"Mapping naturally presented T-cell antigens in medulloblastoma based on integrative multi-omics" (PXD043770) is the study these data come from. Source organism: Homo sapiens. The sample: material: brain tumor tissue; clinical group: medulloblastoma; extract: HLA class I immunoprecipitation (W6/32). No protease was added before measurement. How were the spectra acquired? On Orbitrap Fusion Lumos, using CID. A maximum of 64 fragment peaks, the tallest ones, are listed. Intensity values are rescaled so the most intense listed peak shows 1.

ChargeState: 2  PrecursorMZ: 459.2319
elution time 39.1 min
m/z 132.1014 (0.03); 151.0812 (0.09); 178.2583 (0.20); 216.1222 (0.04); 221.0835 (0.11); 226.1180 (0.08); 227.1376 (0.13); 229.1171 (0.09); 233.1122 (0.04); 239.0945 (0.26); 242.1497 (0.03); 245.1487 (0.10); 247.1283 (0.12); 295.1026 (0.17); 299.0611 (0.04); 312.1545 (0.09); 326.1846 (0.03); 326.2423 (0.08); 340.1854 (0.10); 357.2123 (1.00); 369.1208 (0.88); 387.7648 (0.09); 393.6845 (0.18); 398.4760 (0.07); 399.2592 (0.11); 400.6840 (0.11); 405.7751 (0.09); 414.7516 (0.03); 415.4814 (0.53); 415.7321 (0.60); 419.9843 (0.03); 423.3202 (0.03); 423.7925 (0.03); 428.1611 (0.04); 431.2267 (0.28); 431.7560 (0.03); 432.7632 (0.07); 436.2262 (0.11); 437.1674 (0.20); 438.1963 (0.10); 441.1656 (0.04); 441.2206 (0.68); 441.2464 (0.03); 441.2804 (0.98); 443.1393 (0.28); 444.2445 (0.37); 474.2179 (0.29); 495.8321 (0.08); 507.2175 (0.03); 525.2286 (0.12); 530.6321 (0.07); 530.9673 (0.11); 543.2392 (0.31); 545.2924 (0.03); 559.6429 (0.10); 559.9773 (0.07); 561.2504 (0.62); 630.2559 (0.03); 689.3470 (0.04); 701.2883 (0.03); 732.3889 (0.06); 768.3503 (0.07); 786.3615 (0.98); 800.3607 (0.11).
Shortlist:
1) VEGSTSPQI (confidence 0.99)
Formula: C38H64N10O16
Monoisotopic mass: 916.4502 Da
Precursor mass error: -1.0 ppm
Explained intensity: 33%
Cleavages seen: 5 of 8
From protein: Cold shock domain-containing protein E1 (CSDE1, O75534)
Location: 477-485
Protein's organism: Homo sapiens
Measured neutral mass: 916.449 Da
Annotation:
132.1014: y1+
229.1171: b2+
242.1497: y2-H2O+
340.1854: y3-NH3+
357.2123: y3+
444.2445: y4+
474.2179: b5+
543.2392: b6-H2O+
545.2924: y5+
561.2504: b6+
689.3470: y7+
768.3503: b8-H2O+
786.3615: b8+